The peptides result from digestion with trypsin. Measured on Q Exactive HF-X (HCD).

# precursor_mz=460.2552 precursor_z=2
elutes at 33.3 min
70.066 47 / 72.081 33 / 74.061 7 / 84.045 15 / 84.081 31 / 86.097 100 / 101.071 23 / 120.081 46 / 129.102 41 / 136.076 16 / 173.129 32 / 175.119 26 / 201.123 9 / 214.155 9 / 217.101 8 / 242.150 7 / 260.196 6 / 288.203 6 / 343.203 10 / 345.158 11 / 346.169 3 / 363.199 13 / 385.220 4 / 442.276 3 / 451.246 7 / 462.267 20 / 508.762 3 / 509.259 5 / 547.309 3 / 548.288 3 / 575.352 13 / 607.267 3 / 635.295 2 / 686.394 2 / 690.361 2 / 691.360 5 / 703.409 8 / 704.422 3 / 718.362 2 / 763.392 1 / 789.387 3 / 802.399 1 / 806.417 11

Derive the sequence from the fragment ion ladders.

Charge 2+ and m/z 460.2552 put the neutral mass of the precursor at 918.496 Da.

y-ion series, C-terminus onward, starting at 19.018 (water plus a proton):
y1 175.119: +156.101 = R
y3 363.199: +188.080 = possibly G + M, or S + T (order not shown)
y4 462.267: +99.068 = V
y5 575.352: +113.085 = L/I
y6 703.409: +128.057 = Q
y7 806.417: +103.008 = C
Taking the last y ion from MH+ leaves 113.09 = L/I

b series | from N-terminus | start H+ (1.007):
b2 217.101: +216.094 = possibly C + L/I, or D + T, or E + S (order not shown)
b3 345.158: +128.057 = Q

From these steps alone: LCQLV[188.080]R. Leu and Ile weigh the same, so both are written L.

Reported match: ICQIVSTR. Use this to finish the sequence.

188.080: ST, 188.080 by calculation
Peptide mass: 918.496 Da (calculated).

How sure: almost certain
Marked peaks:
mz,ion
175.119,y1
363.199,y3
462.267,y4
575.352,y5
703.409,y6
806.417,y7
217.101,b2
345.158,b3
346.169,y3-NH3
343.203,y6-H2O^2
789.387,y7-NH3
451.246,precursor-H2O^2
214.155,int. QI-CO
242.150,int. QI
72.081,immonium V
74.061,immonium T
84.045,immonium Q-NH3
86.097,immonium L/I
101.071,immonium Q